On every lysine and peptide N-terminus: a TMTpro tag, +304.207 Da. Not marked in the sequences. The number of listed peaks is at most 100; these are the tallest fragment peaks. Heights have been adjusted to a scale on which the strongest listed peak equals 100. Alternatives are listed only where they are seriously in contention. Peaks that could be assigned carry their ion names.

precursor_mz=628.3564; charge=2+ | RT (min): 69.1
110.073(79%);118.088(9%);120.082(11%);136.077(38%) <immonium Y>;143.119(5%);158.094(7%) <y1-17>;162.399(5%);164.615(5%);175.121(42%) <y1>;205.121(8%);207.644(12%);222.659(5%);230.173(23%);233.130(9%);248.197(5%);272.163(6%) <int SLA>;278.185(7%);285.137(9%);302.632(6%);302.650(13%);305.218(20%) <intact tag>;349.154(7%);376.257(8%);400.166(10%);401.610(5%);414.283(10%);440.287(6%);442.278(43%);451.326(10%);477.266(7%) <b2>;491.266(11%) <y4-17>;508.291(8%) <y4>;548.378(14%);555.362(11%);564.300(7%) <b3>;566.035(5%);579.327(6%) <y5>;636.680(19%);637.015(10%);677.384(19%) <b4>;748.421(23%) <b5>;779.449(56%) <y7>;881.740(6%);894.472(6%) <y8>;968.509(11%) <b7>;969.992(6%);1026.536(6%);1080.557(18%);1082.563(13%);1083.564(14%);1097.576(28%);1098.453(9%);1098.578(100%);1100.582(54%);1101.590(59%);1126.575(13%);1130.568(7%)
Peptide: GDSLAYGLR, probability 0.99
Chemical formula: C49[13C]7H91N13[15N]2O17 | Calculated mass: 1254.6893 Da | Share of listed intensity explained: 28% | Bonds covered: 7 of 8 | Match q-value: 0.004 | Observed mass: 1254.698 Da | Order taken from the database: Y6-G7

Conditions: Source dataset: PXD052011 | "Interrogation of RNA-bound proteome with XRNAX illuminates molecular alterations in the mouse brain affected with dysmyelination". The analysed material came from Mus musculus. Sample conditions: material: whole brain. Protease: trypsin. Data were collected with HCD fragmentation on Q Exactive HF-X.